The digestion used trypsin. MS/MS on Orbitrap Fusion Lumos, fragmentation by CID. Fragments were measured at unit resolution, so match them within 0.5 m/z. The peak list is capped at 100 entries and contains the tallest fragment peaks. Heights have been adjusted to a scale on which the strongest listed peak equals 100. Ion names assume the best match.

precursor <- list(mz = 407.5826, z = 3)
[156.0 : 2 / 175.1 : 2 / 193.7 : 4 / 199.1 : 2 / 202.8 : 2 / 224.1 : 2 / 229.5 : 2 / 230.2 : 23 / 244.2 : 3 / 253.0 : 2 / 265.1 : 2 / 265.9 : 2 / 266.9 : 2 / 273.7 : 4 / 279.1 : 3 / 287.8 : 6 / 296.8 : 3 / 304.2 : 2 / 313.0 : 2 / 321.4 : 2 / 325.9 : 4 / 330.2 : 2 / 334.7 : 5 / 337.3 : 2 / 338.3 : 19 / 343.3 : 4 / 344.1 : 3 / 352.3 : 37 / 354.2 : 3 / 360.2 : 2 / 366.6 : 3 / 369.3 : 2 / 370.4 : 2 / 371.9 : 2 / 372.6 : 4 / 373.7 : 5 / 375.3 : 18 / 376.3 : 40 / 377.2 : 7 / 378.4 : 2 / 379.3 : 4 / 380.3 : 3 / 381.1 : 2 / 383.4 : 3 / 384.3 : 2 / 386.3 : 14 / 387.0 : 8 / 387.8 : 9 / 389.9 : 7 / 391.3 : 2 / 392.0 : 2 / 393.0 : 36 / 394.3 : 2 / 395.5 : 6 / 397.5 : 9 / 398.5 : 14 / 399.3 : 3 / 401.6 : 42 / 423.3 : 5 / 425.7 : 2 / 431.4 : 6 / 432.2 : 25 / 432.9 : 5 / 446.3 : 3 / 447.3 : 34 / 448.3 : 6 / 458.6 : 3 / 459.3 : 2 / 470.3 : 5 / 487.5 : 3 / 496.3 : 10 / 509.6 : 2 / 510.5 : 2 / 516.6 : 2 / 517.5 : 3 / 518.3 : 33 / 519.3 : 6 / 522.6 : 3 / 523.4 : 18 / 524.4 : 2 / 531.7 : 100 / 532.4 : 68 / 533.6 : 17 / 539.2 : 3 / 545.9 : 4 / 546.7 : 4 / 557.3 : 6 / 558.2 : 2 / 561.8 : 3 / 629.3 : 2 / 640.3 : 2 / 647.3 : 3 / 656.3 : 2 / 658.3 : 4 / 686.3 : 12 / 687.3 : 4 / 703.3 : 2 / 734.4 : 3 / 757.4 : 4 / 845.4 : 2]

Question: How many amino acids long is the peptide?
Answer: Length: 7 residues.

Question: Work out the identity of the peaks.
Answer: 352.3 b4++, 376.3 y1, 377.2 y1 isotope, 386.3 b1, 387.8 b5++, 401.6 prec-H2O+++, 447.3 y2, 448.3 y2 isotope, 459.3 a2, 518.3 y3, 519.3 y3 isotope, 647.3 y4, 686.3 b4-NH3, 687.3 b4-NH3 isotope, 703.3 b4, 734.4 y5

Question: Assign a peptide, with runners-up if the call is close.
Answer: [TMT6plex]-RTSEAAK[TMT6plex] (0.99)

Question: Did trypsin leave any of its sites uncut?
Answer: 1 in total, after R1.

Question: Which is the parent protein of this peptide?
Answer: Coatomer subunit delta (Arcn1, Q66H80), residues 257 to 263; the same sequence is also encoded elsewhere (other genes: 1).

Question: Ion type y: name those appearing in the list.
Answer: y1, y2, y3, y4 and y5.

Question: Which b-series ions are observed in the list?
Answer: b1, b4 and b5.